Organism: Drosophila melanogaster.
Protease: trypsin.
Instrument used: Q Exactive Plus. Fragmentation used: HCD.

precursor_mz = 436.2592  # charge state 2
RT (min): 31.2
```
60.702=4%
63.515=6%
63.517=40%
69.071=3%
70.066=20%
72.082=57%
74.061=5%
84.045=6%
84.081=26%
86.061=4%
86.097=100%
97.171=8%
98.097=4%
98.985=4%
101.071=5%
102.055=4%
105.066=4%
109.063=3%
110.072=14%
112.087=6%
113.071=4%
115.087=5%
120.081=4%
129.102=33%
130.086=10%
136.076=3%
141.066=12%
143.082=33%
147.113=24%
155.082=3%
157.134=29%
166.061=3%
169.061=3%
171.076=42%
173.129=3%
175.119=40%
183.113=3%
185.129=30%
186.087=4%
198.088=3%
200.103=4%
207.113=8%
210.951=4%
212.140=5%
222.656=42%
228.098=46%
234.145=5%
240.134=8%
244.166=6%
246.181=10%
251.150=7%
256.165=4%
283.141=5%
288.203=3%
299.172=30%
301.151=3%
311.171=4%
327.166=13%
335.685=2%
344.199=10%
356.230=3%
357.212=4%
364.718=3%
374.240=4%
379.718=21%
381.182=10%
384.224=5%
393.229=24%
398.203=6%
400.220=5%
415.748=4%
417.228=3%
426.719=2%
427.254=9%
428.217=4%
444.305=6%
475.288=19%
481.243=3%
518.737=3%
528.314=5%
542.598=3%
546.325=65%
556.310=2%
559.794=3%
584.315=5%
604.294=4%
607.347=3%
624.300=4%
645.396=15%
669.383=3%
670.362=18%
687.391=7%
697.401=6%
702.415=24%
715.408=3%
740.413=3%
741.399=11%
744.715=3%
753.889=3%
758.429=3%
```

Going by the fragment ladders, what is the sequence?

The precursor at m/z 436.2592 with charge 2+ has a neutral mass of 870.504 Da.

y ladder as read from the C-terminus, with water plus a proton (19.018) as the base:
y1 175.119: +156.101 = R
y2 288.203: +113.084 = L/I
y3 444.305: +156.102 = R
y(n) 687.391: +243.086 = a gap (could be D + Q, or E + N, or G + W, in either order)
y(n) 758.429: +71.038 = A
Remaining mass between the last y ion and MH+: 113.08 = L/I

Take a proton (1.007) as the start and read the b series from the N-terminus:
b2 185.129: +184.122 = a gap (could be A + L/I, in either order)
b3 256.165: +71.036 = A
b5 428.217: +172.052 = a gap (could be D + G, in either order)
b6 584.315: +156.098 = R
b7 697.401: +113.086 = L/I
Mass difference, last b ion to MH+ minus H2O: 156.10 = R

Result: LAA[gap 172.052]RLR, incomplete where a mass is shown. L is written for L/I.

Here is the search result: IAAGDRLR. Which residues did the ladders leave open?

GD accounts for the 172.052 gap (calc. 172.048).
Whole peptide: calculated 870.504 Da, measured 870.504.

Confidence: 98%
Assignments:
86.097: imm L/I
112.087: imm R-NH3
157.134: a2+
175.119: y1+
185.129: b2+
200.103: internal AAG
256.165: b3+
288.203: y2+
335.685: y6-NH3++
344.199: y6++
379.718: y7++
400.220: a5+
427.254: prec-H2O++
428.217: b5+
444.305: y3+
584.315: b6+
669.383: y6-H2O+
670.362: y6-NH3+
687.391: y6+
697.401: b7+
740.413: y7-H2O+
741.399: y7-NH3+
758.429: y7+